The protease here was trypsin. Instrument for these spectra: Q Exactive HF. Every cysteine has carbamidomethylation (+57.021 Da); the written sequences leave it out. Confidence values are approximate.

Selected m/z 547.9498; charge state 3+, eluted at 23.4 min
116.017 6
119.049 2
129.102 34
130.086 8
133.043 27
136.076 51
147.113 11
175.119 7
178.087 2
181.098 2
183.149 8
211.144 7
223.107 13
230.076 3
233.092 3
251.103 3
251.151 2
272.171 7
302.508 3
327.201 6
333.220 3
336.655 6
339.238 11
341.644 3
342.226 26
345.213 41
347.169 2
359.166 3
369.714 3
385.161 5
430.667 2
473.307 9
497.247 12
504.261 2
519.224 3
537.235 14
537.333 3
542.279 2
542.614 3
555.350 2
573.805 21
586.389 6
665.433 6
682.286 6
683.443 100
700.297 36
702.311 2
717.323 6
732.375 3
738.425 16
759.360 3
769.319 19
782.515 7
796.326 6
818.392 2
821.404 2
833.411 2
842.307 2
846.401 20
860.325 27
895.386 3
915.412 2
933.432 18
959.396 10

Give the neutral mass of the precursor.
(m/z − 1.00728) × 3 = 1640.828 Da.

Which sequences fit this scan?
KSM[+15.9949]SSYCVPLKPTK - 0.99

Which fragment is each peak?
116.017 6 [?]
119.049 2 [?]
129.102 34 [y1-H2O]
130.086 8 [y1-NH3]
133.043 27 [imm. C(cam)]
136.076 51 [imm. Y]
147.113 11 [y1]
175.119 7 [?]
178.087 2 [?]
181.098 2 [?]
183.149 8 [PL-CO internal]
211.144 7 [PL internal]
223.107 13 [SY-CO internal]
230.076 3 [?]
233.092 3 [SY-H2O internal]
251.103 3 [SY internal]
251.151 2 [?]
272.171 7 [?]
302.508 3 [?]
327.201 6 [y3-H2O]
333.220 3 [y6-H2O++]
336.655 6 [?]
339.238 11 [PLK internal]
341.644 3 [b6-H2O++]
342.226 26 [y6++]
345.213 41 [y3]
347.169 2 [?]
359.166 3 [?]
369.714 3 [?]
385.161 5 [?]
430.667 2 [b7++]
473.307 9 [y4]
497.247 12 [?]
504.261 2 [?]
519.224 3 [b5-H2O]
537.235 14 [b5]
537.333 3 [?]
542.279 2 [precursor-NH3+++]
542.614 3 [precursor-NH3+++ isotope]
555.350 2 [?]
573.805 21 [?]
586.389 6 [y5]
665.433 6 [y6-H2O]
682.286 6 [b6-H2O]
683.443 100 [y6]
700.297 36 [b6]
702.311 2 [?]
717.323 6 [?]
732.375 3 [?]
738.425 16 [?]
759.360 3 [?]
769.319 19 [?]
782.515 7 [y7]
796.326 6 [b7-CH4SO]
818.392 2 [?]
821.404 2 [?]
833.411 2 [?]
842.307 2 [?]
846.401 20 [?]
860.325 27 [b7]
895.386 3 [?]
915.412 2 [?]
933.432 18 [?]
959.396 10 [b8]

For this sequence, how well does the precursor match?
The calculated m/z equals 547.9495; accordingly, the error equals +0.6 ppm.